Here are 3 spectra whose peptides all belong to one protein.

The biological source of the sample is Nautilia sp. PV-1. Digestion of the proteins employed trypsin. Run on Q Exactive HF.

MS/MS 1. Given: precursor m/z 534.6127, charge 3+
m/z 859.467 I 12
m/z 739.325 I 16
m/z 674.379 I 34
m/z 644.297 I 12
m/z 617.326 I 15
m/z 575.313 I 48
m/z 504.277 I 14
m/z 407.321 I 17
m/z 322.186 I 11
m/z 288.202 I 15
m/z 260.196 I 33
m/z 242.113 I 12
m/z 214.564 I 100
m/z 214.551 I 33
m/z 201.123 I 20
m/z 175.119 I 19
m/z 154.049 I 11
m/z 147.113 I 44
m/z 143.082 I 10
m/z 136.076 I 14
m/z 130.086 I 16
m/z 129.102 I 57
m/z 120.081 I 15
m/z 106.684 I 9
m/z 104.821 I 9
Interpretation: GSDKQQVGQVASEIR
Posterior probability: 99%
Fragment ions: y1 (175.119), y2 (288.202), y4 (504.277), y5 (575.313), y6 (674.379), y8 (859.467), b6 (644.297)

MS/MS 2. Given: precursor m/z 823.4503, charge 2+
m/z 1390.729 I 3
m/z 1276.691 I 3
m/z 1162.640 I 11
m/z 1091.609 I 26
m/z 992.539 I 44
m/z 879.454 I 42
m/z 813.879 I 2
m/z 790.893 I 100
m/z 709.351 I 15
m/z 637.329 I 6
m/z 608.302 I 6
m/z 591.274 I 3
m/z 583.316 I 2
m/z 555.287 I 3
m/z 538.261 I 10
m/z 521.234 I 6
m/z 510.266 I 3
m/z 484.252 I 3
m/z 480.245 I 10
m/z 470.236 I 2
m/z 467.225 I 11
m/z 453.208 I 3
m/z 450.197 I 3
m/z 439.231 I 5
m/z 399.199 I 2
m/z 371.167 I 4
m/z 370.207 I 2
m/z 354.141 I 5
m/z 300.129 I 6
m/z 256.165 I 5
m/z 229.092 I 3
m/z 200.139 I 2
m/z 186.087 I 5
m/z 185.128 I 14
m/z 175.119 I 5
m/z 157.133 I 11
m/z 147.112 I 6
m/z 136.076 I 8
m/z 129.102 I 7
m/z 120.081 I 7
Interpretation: ALANNAVIGLTQGFEK
Posterior probability: 99%
Fragment ions: y1 (147.112), y4 (480.245), y5 (608.302), y6 (709.351), y8 (879.454), y9 (992.539), y10 (1091.609), y11 (1162.640), y12 (1276.691), y13 (1390.729), b2 (185.128), b3 (256.165), b4 (370.207), b5 (484.252), b6 (555.287), y1-H2O (129.102), y5-NH3 (591.274), b5-NH3 (467.225), b6-NH3 (538.261), b7-NH3 (637.329), a2 (157.133), internal AN (186.087), internal NN (229.092), internal ANN (300.129), internal ANNA (371.167), internal NNAV (399.199), imm(F) (120.081)

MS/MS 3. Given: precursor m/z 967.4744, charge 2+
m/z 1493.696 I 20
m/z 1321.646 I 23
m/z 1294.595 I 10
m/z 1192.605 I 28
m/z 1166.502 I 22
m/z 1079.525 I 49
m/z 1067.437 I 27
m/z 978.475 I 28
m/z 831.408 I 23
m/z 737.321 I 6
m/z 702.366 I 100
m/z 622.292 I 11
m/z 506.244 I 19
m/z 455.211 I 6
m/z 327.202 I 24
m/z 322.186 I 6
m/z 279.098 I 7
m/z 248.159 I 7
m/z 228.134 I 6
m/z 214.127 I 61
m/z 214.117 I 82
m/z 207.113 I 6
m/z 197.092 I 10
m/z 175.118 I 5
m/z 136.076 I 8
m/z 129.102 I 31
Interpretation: VNINGDELTFEPVEETK
Posterior probability: 99%
Fragment ions: y2 (248.159), y4 (506.244), y6 (702.366), y7 (831.408), y8 (978.475), y9 (1079.525), y10 (1192.605), y11 (1321.646), y13 (1493.696), b2 (214.117), b3 (327.202), y1-H2O (129.102), b2-NH3 (197.092), internal NI (228.134), internal EPVE (455.211)

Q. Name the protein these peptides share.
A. Large ribosomal subunit protein uL6 (rplF, B9L6L8, Nautilia profundicola).

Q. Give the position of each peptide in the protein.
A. VNINGDELTFEPVEETK (43-59), ALANNAVIGLTQGFEK (70-85), GSDKQQVGQVASEIR (134-148).

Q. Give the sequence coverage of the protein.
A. They cover 27% of the protein, 48 of its 178 residues.